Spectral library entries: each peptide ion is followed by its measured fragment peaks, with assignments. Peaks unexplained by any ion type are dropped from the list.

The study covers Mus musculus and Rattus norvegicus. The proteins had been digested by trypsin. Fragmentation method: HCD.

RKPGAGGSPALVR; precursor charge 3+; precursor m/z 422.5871
555.364 = 100.0 y5
175.120 = 72.0 y1
278.185 = 62.3 y5^2+
458.311 = 58.9 y4
387.273 = 31.9 y3
756.433 = 23.8 y8
683.398 = 18.9 a8
711.396 = 14.7 b8
274.190 = 13.3 y2
416.585 = 12.7 p-H2O^3+
624.364 = 12.6 b7
642.397 = 12.0 y6
356.200 = 11.8 b8^2+
693.384 = 11.3 b8-H2O
538.335 = 10.1 y5-NH3
347.195 = 10.0 b8-H2O^2+
699.421 = 9.8 y7
112.088 = 9.6 immonium R-NH3
158.093 = 9.3 y1-NH3
157.109 = 8.9 y1-H2O
285.207 = 7.6 b2
255.662 = 7.5 b5^2+
Posterior probability: 0.99

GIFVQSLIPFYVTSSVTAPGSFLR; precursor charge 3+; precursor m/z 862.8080
676.380 = 100.0 y6
848.466 = 97.3 y8
120.082 = 68.0 immonium F
318.182 = 47.4 b3
747.419 = 36.9 y7
136.076 = 32.9 immonium Y
175.120 = 26.6 y1
408.192 = 26.1 int(PFY)
173.093 = 22.9 int(TA)
948.526 = 21.1 y9 13C
245.129 = 20.6 int(PF)
947.528 = 19.4 y9
1223.651 = 18.2 y12 13C
201.124 = 16.5 int(SL)
1222.648 = 15.9 y12
1034.561 = 15.6 y10
217.135 = 13.9 int(PF-CO)
171.113 = 13.6 b2
200.140 = 13.5 int(VQ-CO)
745.425 = 12.4 b7
507.264 = 11.5 int(PFYV)
608.314 = 11.5 int(PFYVT)
1121.586 = 11.1 y11
143.119 = 11.1 a2
228.134 = 10.8 int(VQ)
216.099 = 10.0 int(QS)
338.693 = 9.4 y6^2+
155.082 = 9.3 int(PG)
417.251 = 9.3 b4
173.130 = 7.8 int(SL-CO)
858.499 = 7.8 b8
840.501 = 7.8 b8-H2O
632.343 = 7.6 b6
1085.570 = 7.5 y20^2+
435.269 = 7.3 y3
Posterior probability: 0.99

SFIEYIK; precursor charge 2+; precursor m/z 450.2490
207.114 = 100.0 a2
120.082 = 32.0 immonium F
665.389 = 29.9 y5
243.135 = 22.9 int(IE)
406.199 = 22.7 int(IEY)
147.113 = 15.9 y1
423.263 = 14.4 y3
552.306 = 13.9 y4
260.198 = 12.1 y2
235.108 = 10.7 b2
129.103 = 8.9 y1-H2O
136.076 = 8.4 immonium Y
249.161 = 7.3 int(YI-CO)
130.087 = 6.8 y1-NH3
293.115 = 6.2 int(EY)
233.166 = 5.1 int(FI-CO)
215.140 = 4.9 int(IE-CO)
534.296 = 4.3 y4-H2O
265.119 = 3.7 int(EY-CO)
242.187 = 2.0 y2-H2O
390.205 = 2.0 int(FIE)
519.285 = 1.7 int(IEYI)
261.160 = 1.7 int(FI)
812.453 = 1.6 y6
277.156 = 1.6 int(YI)
102.056 = 1.1 immonium E
Posterior probability: 0.98

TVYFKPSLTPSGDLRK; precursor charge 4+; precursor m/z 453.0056
173.129 = 100.0 a2
129.103 = 52.1 y1-H2O
772.435 = 47.2 y7
136.076 = 38.5 immonium Y
416.300 = 29.2 y3
675.382 = 24.2 y6
386.720 = 22.7 y7^2+
120.081 = 18.1 immonium F
201.124 = 14.1 b2
147.113 = 10.2 y1
588.352 = 9.9 y5
736.403 = 8.6 b6
130.086 = 7.1 y1-NH3
185.093 = 7.1 int(PS)
157.097 = 6.6 int(PS-CO)
719.385 = 5.9 b6-NH3
585.826 = 5.8 y11^2+
399.223 = 5.5 int(PSLT)
873.483 = 4.5 y8
276.172 = 4.1 int(FK)
200.140 = 3.7 y3-NH3^2+
754.419 = 3.7 y7-H2O
Posterior probability: 0.99

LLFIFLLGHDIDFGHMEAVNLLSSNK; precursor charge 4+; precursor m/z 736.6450
199.181 = 100.0 a2
261.160 = 57.5 y2
120.082 = 54.5 immonium F
227.176 = 49.1 b2
110.072 = 30.2 immonium H
435.220 = 28.1 y4
129.103 = 22.7 y1-H2O
408.231 = 22.6 int(FIF)
374.245 = 22.5 b3
548.307 = 18.2 y5
1042.497 = 16.6 y19^2+
1074.582 = 14.4 y10
775.433 = 14.0 y7
348.190 = 12.2 y3
1099.546 = 11.8 y20^2+ 13C
1205.622 = 11.1 y11
521.315 = 10.1 int(LFIF)
774.395 = 9.5 y14^2+ 13C
147.114 = 9.4 y1
1013.992 = 9.3 y18^2+
773.893 = 7.1 y14^2+
874.501 = 7.1 y8
765.369 = 7.0 y14-NH3^2+
1099.040 = 7.0 y20^2+
887.936 = 6.8 y16^2+
661.389 = 6.1 y6
201.124 = 6.1 int(LS)
423.201 = 6.1 int(LGHD)
671.845 = 5.7 y12^2+
819.744 = 5.5 y22^3+
906.462 = 5.4 y24^3+
130.087 = 5.0 y1-NH3
Posterior probability: 0.99